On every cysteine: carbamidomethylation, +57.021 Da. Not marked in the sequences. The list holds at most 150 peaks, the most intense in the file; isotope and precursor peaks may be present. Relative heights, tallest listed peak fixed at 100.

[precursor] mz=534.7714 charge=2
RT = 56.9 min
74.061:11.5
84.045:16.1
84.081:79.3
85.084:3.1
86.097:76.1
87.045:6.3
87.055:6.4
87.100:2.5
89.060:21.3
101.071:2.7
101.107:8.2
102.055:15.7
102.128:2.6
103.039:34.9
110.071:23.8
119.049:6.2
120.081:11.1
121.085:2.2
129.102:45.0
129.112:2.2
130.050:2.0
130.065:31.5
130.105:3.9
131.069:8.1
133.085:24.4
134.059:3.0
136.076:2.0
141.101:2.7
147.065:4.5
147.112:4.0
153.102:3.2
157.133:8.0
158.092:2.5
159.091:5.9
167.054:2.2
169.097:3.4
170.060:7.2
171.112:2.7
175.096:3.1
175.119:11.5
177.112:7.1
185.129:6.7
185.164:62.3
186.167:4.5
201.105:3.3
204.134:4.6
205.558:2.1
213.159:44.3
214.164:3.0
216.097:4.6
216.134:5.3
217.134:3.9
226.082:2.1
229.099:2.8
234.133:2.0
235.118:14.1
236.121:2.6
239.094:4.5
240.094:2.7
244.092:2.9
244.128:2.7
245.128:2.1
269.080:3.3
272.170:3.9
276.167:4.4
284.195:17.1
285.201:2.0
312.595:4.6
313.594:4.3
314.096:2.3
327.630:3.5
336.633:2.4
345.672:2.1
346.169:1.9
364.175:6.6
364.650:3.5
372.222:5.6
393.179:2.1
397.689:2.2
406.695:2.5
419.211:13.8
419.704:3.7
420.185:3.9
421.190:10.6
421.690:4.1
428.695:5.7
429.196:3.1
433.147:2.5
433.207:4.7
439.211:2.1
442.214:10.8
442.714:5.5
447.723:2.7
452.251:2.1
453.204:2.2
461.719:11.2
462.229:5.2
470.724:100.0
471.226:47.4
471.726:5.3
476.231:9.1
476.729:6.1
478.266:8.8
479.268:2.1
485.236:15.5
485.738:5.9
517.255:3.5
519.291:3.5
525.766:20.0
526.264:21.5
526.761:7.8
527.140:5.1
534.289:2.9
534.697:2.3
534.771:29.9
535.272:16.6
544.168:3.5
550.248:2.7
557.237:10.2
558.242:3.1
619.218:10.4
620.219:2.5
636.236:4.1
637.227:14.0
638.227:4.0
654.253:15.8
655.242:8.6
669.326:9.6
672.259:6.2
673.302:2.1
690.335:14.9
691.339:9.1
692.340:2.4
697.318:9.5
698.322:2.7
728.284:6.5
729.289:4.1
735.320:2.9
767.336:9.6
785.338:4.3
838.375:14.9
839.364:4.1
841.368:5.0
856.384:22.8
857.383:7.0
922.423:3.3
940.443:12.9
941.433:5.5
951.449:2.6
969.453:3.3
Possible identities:
#1 VLAIDFPAGK + a calcium ion in place of two protons (+37.947 Da) (site open): 0.90
Organism: Nitrospira moscoviensis
Neutral mass: 1067.528 Da
Peak annotations: 84.081 K-NH3 immonium, 85.084 K-NH3 immonium isotope, 86.097 L/I immonium, 87.100 L/I immonium isotope, 101.107 K immonium, 120.081 F immonium, 121.085 F immonium isotope, 129.102 y1-H2O, 147.112 y1, 185.164 a2, 186.167 a2 isotope, 204.134 y2, 213.159 b2, 214.164 b2 isotope, 284.195 b3, 285.201 b3 isotope, 327.630 y6-H2O(2+), 336.633 y6(2+), 372.222 y4, 393.179 y7(2+), 420.185 y8-NH3(2+), 428.695 y8(2+), 429.196 y8(2+) isotope, 476.231 y9-H2O(2+), 476.729 y9-H2O(2+) isotope, 485.236 y9(2+), 485.738 y9(2+) isotope, 519.291 y5, 525.766 precursor-H2O(2+), 526.264 precursor-NH3(2+), 526.761 precursor-NH3(2+) isotope, 534.771 precursor(2+), 535.272 precursor(2+) isotope, 550.248 b5, 654.253 y6-H2O, 655.242 y6-NH3, 669.326 a6, 672.259 y6, 697.318 b6, 698.322 b6 isotope, 767.336 y7-H2O, 785.338 y7, 838.375 y8-H2O, 839.364 y8-NH3, 856.384 y8, 857.383 y8 isotope, 922.423 b9, 951.449 y9-H2O, 969.453 y9

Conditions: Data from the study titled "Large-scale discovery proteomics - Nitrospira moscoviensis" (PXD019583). The biological material was derived from Nitrospira moscoviensis. Recorded for this sample: run type: fraction series; strain: M-1; genome: NZ_CP011801.1; material: cells; medium: NOB mineral salts medium with nitrite; setting: membrane bioreactor, steady state; extract: soluble protein fraction, high pH reversed-phase fractionated; fraction: high pH fraction 6. Enzyme used for proteolysis: trypsin. The instrument used was Q Exactive.